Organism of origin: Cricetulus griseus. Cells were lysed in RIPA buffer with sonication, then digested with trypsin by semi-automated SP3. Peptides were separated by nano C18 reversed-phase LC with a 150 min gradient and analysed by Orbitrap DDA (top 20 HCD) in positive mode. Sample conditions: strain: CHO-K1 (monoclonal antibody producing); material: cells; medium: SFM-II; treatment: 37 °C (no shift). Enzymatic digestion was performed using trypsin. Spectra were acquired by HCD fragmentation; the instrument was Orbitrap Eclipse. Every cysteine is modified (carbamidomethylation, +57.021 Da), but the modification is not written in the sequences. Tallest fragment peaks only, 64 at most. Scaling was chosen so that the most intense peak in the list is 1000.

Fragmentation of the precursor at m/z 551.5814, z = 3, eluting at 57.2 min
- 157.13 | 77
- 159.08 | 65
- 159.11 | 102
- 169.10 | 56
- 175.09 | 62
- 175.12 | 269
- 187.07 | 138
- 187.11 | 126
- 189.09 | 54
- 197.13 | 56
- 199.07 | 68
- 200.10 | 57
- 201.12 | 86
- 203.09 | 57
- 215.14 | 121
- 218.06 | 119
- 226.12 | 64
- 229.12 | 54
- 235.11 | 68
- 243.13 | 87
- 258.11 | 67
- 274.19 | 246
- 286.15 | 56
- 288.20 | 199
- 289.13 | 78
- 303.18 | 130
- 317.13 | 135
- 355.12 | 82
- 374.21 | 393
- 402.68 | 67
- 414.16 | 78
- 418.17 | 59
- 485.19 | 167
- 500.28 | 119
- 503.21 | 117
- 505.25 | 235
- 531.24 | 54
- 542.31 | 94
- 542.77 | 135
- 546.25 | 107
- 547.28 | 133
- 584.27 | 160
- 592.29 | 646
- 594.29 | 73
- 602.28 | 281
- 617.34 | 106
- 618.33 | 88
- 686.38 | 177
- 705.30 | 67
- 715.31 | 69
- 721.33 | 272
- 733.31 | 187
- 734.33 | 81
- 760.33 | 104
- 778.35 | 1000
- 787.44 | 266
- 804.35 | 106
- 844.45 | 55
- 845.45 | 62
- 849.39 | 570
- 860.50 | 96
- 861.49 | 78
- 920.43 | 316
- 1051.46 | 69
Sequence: VSESGAAMAAGESMAQR (confidence 99%)
Chemical formula: C64H109N21O26S2
Mass error: -4.3 ppm
Backbone bonds with an ion: 12 of 16
Termini: one end was not made by the enzyme
Stretches of unproven order: V1-S2, E3-A6
Peak identities: 175.12: y1; 303.18: y2; 374.21: y3; 505.25: y4; 592.29: y5; 721.33: y6; 778.35: y7; 849.39: y8; 920.43: y9; 1051.46: y10; 187.11: b2; 531.24: b6; 602.28: b7; 733.31: b8; 804.35: b9; 286.15: y2-NH3; 169.10: b2-H2O; 584.27: b7-H2O; 715.31: b8-H2O; 159.11: a2; 159.08: internal GE-CO; 175.09: internal AM-CO; 187.07: internal GE; 200.10: internal AQ; 203.09: internal AM; 258.11: internal AGE; 418.17: internal SMAQ